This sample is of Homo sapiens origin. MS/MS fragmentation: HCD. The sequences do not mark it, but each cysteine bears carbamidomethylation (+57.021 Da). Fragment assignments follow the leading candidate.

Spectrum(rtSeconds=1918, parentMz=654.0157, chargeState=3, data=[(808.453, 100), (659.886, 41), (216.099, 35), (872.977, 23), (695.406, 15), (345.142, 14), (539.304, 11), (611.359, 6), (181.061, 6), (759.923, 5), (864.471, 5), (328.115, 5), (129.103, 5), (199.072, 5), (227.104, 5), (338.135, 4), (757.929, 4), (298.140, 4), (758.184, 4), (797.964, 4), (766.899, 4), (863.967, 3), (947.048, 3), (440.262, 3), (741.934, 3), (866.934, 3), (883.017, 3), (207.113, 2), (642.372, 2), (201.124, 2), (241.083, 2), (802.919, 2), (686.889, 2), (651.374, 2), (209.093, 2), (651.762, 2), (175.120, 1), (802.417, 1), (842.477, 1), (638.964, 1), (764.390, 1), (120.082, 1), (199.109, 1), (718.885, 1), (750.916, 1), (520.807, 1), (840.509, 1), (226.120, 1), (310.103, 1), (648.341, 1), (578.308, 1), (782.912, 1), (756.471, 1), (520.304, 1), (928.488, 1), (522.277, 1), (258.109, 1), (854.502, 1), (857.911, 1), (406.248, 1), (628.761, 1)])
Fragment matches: y1 175.120, b2-NH3 199.072, int(EP-CO) 199.109, int(EP-H2O) 209.093, b2 216.099, int(EP) 227.104, int(QE) 258.109, int(PEA) 298.140, b3-NH3 328.115, b3 345.142, y15(3+) 539.304, y11(2+) 611.359, precursor-NH3(3+) 648.341, y12-NH3(2+) 651.374, y12(2+) 659.886, y13-NH3(2+) 686.889, y13(2+) 695.406, y14-H2O(2+) 750.916, y7 756.471, y14(2+) 759.923, y15(2+) 808.453, y16-H2O(2+) 863.967, y16-H2O(2+) M+1 864.471, y16(2+) 872.977, y17-NH3(2+) 928.488
Best hit: SQEPEAPPPRDVALLQGR
P(correct): 0.90
Modified residues: none
Explained intensity: 79%
From protein: Melanoma-associated antigen D2 (MAGED2, Q9UNF1)
Position in protein: 265-282
Order not shown by the fragments: S1-Q2, P8-D11, V12-G17